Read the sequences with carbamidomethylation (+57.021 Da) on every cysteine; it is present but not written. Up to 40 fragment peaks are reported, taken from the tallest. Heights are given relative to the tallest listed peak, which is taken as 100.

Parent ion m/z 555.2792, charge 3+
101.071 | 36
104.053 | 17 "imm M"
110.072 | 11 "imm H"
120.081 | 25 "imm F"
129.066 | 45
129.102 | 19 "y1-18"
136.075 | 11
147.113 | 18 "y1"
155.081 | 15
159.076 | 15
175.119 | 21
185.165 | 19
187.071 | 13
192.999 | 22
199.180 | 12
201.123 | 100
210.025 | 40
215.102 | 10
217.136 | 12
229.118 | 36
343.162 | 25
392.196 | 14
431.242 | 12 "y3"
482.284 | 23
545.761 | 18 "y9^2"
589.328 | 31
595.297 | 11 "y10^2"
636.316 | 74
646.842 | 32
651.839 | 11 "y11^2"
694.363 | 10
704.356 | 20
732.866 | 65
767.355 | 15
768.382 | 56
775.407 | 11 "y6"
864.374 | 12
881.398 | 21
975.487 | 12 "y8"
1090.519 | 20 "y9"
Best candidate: TM(ox)LLVDAETDKHFK
Estimated confidence: very likely, 90%
Mods: oxidation on M2 | Chemical formula: C73H118N18O24S | Intensity explained: 19% | Protein match: PDZ domain-containing protein (DPMN_010109, A0A9D4S0R2) | Protein positions: 85-98 | Observed mass: 1662.816 Da | Specificity: one end was not made by the enzyme

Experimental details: Derived from Dreissena rostriformis bugensis. Conditions of this sample: material: digestive gland. Enzyme: trypsin. Instrument used: Q Exactive HF-X.